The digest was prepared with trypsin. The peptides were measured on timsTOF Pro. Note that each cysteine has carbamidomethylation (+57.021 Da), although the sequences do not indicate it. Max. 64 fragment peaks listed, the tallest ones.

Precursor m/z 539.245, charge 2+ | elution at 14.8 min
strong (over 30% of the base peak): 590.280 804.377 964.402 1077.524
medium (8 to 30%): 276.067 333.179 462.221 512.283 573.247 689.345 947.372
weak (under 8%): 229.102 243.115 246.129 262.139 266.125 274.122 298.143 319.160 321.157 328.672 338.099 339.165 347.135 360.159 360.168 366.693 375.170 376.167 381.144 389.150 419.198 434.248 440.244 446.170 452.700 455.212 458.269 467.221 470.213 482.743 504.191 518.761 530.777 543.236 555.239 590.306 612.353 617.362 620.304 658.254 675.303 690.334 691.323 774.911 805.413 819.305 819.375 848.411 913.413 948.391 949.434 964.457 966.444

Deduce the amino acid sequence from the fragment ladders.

The precursor sits at m/z 539.245 with charge 2+, so the neutral mass is 1076.475 Da.

y series, C-terminal end first, starting from the mass of water plus a proton (19.018):
y2 262.139: +243.121 = maybe D + K, or R + S; order not shown
y3 333.179: +71.040 = A
y4 462.221: +129.042 = E
y5 590.280: +128.059 = Q
y6 689.345: +99.065 = V
y7 804.377: +115.032 = D
y8 964.402: +160.025 = C(+57.02)
The whole peptide (MH+) lies 113.08 above the last y ion, matching L/I

b ions in order from the N-terminus, measured from a proton (1.007):
b2 274.122: +273.115 = maybe C(+57.02) + L/I, or S + W; order not shown
b3 389.150: +115.028 = D

Sequence with mass gaps: LCDVQEA[243.121]. Mass does not tell L from I, so L stands for either.

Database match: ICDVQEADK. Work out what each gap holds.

The gap of 243.121 is DK, calculated 243.122.
Peptide mass: 1076.481 Da (calculated).

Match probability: 0.99
Matched peaks:
* 246.129 = a2
* 262.139 = y2
* 274.122 = b2
* 276.067 = internal CD
* 333.179 = y3
* 389.150 = b3
* 462.221 = y4
* 470.213 = b4-H2O
* 573.247 = y5-NH3
* 590.280 = y5
* 689.345 = y6
* 804.377 = y7
* 947.372 = y8-NH3
* 964.402 = y8